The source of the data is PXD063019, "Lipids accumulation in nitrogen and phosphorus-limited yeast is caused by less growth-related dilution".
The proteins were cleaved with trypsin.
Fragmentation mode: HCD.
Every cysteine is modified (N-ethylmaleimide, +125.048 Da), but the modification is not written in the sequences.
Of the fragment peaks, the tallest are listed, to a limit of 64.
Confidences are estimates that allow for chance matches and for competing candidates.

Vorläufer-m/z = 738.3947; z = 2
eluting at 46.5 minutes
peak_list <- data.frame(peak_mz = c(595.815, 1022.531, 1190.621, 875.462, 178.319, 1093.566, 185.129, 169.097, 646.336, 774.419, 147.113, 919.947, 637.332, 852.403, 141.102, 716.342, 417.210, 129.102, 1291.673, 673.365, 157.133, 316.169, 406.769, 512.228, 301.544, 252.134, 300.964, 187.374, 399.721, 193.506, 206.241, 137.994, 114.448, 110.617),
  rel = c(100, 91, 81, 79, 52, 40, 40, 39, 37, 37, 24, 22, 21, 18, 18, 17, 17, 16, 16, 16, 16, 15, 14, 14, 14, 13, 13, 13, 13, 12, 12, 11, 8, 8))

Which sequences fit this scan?
LATPAFTTQNAGGVK, probability 99%

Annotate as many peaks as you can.
147.11 [y1], 673.37 [y7], 774.42 [y8], 875.46 [y9], 1022.53 [y10], 1093.57 [y11], 1190.62 [y12], 595.82 [y12^2+], 1291.67 [y13], 646.34 [y13^2+], 185.13 [b2], 129.10 [y1-18], 637.33 [y13-18^2+], 157.13 [a2], 141.10 [PA-28 internal], 169.10 [PA internal], 316.17 [PAF internal]